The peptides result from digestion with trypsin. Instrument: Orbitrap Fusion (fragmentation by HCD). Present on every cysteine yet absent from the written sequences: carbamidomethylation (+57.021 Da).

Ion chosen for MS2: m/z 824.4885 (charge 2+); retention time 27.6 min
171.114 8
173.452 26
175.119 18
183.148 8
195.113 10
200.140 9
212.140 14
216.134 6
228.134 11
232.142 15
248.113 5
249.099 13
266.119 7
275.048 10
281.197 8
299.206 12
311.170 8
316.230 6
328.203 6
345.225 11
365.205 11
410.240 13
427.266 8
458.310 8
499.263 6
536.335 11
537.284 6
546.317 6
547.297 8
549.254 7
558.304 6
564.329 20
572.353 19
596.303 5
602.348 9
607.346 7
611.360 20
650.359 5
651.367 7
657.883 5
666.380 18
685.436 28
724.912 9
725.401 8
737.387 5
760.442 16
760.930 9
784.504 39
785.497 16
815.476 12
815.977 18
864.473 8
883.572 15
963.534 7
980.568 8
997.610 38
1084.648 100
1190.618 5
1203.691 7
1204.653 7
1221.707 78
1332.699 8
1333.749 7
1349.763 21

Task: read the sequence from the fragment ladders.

The 2+ precursor ion, m/z 824.4885, has neutral mass 1646.962 Da.

Series: y; read from: C-terminus; start: water plus a proton (19.018):
y1 175.119: +156.101 = R
y2 232.142: +57.023 = G
y3 345.225: +113.083 = L/I
y4 458.310: +113.085 = L/I
y5 572.353: +114.043 = N
y6 685.436: +113.083 = L/I
y7 784.504: +99.068 = V
y8 883.572: +99.068 = V
y9 997.610: +114.038 = N
y10 1084.648: +87.038 = S
y11 1221.707: +137.059 = H
y12 1349.763: +128.056 = Q
From the final y ion to the whole peptide (MH+): 298.21 = a stretch that the mass alone does not identify

With a proton (1.007) as the starting point, the b ladder from the N-terminus reads:
b2 200.140: +199.133 = a mass that would fit A + K
b3 299.206: +99.066 = V
b4 427.266: +128.060 = Q
b5 564.329: +137.063 = H
b6 651.367: +87.038 = S
b8 864.473: +213.106 = a mass that would fit G + R, or N + V
b9 963.534: +99.061 = V

Sequence with mass gaps: [199.133]VQHSNVVLNLLGR. L = Leu or Ile.

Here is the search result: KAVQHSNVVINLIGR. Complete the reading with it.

KA weighs 199.132, for the gap of 199.133.
Peptide mass: 1646.958 Da (calculated).

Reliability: secure
Assignments: int AV at 171.114, y1 at 175.119, b2 at 200.140, int VQ at 228.134, y2 at 232.142, b3-H2O at 281.197, b3 at 299.206, y3-NH3 at 328.203, y3 at 345.225, b4-NH3 at 410.240, b4 at 427.266, y4 at 458.310, a5 at 536.335, b5-H2O at 546.317, b5-NH3 at 547.297, b5 at 564.329, y5 at 572.353, y11-H2O^2 at 602.348, y11^2 at 611.360, b6 at 651.367, y12-H2O^2 at 666.380, y6 at 685.436, y13^2 at 724.912, y14^2 at 760.442, y7 at 784.504, p-H2O^2 at 815.476, p-NH3^2 at 815.977, b8 at 864.473, y8 at 883.572, b9 at 963.534, y9 at 997.610, y10 at 1084.648, y11-H2O at 1203.691, y11 at 1221.707, y12 at 1349.763